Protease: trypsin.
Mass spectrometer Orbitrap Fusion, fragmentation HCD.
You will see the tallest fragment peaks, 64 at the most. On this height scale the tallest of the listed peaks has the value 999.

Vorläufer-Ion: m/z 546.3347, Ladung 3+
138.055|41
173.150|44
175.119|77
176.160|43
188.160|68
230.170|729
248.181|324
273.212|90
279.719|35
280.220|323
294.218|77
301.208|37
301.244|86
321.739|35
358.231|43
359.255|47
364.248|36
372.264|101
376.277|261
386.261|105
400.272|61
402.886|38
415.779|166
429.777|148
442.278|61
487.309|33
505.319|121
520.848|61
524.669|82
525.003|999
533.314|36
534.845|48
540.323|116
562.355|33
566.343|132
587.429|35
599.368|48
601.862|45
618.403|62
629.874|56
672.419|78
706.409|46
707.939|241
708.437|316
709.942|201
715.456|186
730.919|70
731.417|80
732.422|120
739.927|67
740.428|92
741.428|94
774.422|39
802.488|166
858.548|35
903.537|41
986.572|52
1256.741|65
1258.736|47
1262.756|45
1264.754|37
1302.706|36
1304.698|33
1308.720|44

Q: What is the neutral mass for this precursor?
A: Multiplying (m/z − 1.00728) by 3 gives a neutral mass of 1635.982 Da.

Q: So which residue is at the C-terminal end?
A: Lysine, written K.

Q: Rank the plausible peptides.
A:
1. [TMT6plex]-K[TMT6plex]M[Oxidation]TSPLEK[TMT6plex]	99%

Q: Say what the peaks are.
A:
  230.170 cleaved tag
  294.218 b1++
  358.231 y4++
  376.277 y1
  487.309 y2-H2O
  505.319 y2
  525.003 parent-CH4SO+++
  587.429 b1
  618.403 y3
  715.456 y4
  802.488 y5
  858.548 b4-CH4SO
  903.537 y6
  986.572 y7-CH4SO

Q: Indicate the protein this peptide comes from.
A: Malic enzyme (Me2, A0A0G2K502), residues 88 to 95.

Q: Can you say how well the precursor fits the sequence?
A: We calculate m/z 546.3352, so the error is -0.9 ppm.